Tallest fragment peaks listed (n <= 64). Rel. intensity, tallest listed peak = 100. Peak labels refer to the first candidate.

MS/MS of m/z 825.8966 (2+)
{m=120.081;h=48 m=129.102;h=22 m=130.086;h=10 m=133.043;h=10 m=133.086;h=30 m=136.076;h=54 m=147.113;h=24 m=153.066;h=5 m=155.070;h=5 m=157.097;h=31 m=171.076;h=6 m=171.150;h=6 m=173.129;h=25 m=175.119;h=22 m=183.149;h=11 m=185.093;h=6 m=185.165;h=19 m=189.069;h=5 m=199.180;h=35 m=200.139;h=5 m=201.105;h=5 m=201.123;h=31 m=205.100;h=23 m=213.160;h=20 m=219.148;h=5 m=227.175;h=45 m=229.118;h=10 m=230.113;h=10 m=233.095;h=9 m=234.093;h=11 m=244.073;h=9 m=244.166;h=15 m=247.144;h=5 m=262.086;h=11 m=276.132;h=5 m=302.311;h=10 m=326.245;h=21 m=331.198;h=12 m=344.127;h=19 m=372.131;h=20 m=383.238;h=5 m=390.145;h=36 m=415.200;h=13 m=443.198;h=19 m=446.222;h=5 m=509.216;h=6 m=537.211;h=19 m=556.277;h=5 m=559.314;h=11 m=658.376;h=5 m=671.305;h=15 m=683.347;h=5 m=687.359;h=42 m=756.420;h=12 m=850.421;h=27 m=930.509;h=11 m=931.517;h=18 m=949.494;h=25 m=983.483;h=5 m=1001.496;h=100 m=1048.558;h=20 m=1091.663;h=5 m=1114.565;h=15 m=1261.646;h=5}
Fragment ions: 147.113 = y1, 244.166 = y2, 331.198 = y3, 446.222 = y4, 559.314 = y5, 658.376 = y6, 1001.496 = y9, 1114.565 = y10, 1261.646 = y11, 262.086 = b2, 390.145 = b3, 537.211 = b4, 129.102 = y1-H2O, 130.086 = y1-NH3, 983.483 = y9-H2O, 244.073 = b2-H2O, 372.131 = b3-H2O, 133.043 = a1, 234.093 = a2, 509.216 = a4, 344.127 = int PMD, 443.198 = int PMDV, 556.277 = int PMDVI, 671.305 = int PMDVID, 120.081 = imm(F)
Best match: C[Carbamidomethyl]TQFIPMDVIDSPK
Posterior probability: 99%
Modified residues: carbamidomethylation on C1; Elemental formula: C72H115N17O23S2; Calculated monoisotopic mass: 1649.7793 Da; Matched intensity: 42%; Bond coverage: 10 of 13; Protein match: Mitochondrial 10-formyltetrahydrofolate dehydrogenase (Aldh1l2, Q8K009); Taxon: Mus musculus; Termini: one end was not made by the enzyme

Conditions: The biological source of the sample is Mus musculus. Conditions of this sample: material: prostate; treatment: untreated; time: 8 weeks. Proteolytic enzyme: trypsin. Fragmentation by HCD; spectra measured on Q Exactive.